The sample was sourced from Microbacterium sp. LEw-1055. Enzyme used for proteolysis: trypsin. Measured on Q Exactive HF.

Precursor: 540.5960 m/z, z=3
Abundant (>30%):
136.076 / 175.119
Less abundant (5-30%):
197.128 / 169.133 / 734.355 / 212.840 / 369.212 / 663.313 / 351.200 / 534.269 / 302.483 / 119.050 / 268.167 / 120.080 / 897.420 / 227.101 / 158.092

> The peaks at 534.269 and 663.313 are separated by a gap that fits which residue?
Observed difference: 129.044. Matching residue: glutamate (E). Residue mass: 129.043.

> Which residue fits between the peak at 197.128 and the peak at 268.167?
Observed difference: 71.039. Matching residue: alanine (A). Residue mass: 71.037.

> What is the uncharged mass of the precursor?
Taking the proton mass 1.00728 off the m/z and then multiplying by 3 gives 1618.766 Da.

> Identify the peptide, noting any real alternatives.
PVATPEQYAEMLDR
Assignment confidence: 99%
Not ruled out: none close

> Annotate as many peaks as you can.
y_1	175.119
y_4	534.269
y_5	663.313
y_6	734.355
y_7	897.420
b_2	197.128
b_3	268.167
b_4	369.212
y_1-NH3	158.092
b_4-H2O	351.200
a_2	169.133
PE internal	227.101
immonium Y	136.076

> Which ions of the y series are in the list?
y1, y4, y5, y6 and y7.

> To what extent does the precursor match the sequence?
The computed m/z is 540.5960; the error is therefore 0.0 ppm.

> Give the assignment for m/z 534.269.
m/z 534.269 is identified as y_4, representing the last 4 residues (MLDR), charge 1+.